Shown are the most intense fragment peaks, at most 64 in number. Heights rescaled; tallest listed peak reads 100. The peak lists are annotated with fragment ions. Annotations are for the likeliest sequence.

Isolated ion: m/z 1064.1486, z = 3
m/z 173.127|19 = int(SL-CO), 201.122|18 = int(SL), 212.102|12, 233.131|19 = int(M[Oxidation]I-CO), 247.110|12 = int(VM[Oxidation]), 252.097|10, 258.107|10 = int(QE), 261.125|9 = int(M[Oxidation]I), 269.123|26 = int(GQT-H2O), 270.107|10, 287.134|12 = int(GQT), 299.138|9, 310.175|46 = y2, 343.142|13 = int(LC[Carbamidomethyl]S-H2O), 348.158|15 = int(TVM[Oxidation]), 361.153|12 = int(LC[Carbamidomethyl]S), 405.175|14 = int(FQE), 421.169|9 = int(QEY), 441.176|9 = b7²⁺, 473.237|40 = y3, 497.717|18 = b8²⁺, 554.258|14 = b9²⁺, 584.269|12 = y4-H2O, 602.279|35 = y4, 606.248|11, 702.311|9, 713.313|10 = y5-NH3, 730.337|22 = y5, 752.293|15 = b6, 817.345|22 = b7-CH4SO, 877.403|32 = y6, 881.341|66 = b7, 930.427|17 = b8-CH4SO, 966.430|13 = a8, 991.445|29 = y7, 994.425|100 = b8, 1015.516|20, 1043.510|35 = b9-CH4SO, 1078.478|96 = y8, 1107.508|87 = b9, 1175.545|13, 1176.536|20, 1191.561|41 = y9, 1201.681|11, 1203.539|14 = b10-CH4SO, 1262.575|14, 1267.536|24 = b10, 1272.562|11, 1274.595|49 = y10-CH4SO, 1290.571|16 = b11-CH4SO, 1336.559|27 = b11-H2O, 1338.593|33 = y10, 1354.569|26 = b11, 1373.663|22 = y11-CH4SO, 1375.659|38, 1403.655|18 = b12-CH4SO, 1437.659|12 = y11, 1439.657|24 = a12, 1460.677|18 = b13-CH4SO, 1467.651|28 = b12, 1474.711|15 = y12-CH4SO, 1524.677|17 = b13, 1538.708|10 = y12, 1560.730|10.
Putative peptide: DFM[Oxidation]DRAELLC[Carbamidomethyl]SLGQTVM[Oxidation]ISNFQEYYK (0.99)
Modified residues: oxidation on M3, carbamidomethylation on C10 and oxidation on M17 | Molecular formula: C139H212N34O46S3 | Error: -6.8 ppm | Matched intensity: 87% | Backbone bonds with an ion: 19 of 25 | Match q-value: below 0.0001 | Residues whose order the peaks leave open: D1-A6, Y25-K26

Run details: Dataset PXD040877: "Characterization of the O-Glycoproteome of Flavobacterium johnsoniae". Taxon: Flavobacterium johnsoniae UW101. The sample: strain: UW101; material: soluble fraction; extract: SDS-PAGE gel bands, trypsin digest. Digestion of the proteins employed trypsin. Spectra were acquired on Orbitrap Fusion Lumos.